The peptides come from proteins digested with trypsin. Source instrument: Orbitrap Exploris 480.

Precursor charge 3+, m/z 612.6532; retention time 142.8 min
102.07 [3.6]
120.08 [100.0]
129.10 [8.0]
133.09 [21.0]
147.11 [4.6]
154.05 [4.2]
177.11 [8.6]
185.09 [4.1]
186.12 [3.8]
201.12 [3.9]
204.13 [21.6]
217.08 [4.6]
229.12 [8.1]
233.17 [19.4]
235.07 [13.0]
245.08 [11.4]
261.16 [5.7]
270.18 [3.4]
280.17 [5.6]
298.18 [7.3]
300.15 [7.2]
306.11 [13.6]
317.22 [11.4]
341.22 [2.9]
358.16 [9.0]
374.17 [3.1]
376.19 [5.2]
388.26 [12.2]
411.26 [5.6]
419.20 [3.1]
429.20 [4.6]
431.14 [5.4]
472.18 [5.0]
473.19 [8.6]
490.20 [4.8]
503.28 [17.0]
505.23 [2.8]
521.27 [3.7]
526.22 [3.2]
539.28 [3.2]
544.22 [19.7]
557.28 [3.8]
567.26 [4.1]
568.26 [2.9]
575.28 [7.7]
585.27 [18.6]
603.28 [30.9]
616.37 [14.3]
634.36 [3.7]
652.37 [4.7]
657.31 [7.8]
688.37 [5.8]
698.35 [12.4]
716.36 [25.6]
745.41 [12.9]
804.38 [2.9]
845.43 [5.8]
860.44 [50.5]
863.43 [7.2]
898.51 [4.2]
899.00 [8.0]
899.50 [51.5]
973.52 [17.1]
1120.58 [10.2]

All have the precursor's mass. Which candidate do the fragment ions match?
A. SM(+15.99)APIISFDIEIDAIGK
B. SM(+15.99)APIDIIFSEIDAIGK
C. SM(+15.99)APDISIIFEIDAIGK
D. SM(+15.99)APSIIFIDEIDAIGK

D: SM(+15.99)APSIIFIDEIDAIGK. Per candidate, the matched b and y ions number 13 for A, 9 for B, 9 for C and 16 for D.

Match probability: 99%
Annotated peaks: 120.08 -> F immonium, 129.10 -> y1-H2O, 147.11 -> y1, 185.09 -> int PS, 186.12 -> y2-H2O, 201.12 -> int SI, 204.13 -> y2, 217.08 -> int DE-CO, 229.12 -> int ID, 233.17 -> int IF-CO, 235.07 -> b2, 245.08 -> int DE, 261.16 -> int IF, 280.17 -> int PSI-H2O, 298.18 -> int PSI, 300.15 -> int IDA, 306.11 -> b3, 317.22 -> y3, 358.16 -> int IDE, 376.19 -> int FID, 388.26 -> y4, 411.26 -> int PSII, 429.20 -> int EIDA, 473.19 -> int DEID, 490.20 -> b5, 503.28 -> y5, 505.23 -> int FIDE, 539.28 -> b6-CH4SO, 575.28 -> a6, 585.27 -> b6-H2O, 603.28 -> b6, 616.37 -> y6, 652.37 -> b7-CH4SO, 688.37 -> a7, 698.35 -> b7-H2O, 716.36 -> b7, 745.41 -> y7, 845.43 -> b8-H2O, 860.44 -> y8, 863.43 -> b8, 973.52 -> y9, 1120.58 -> y10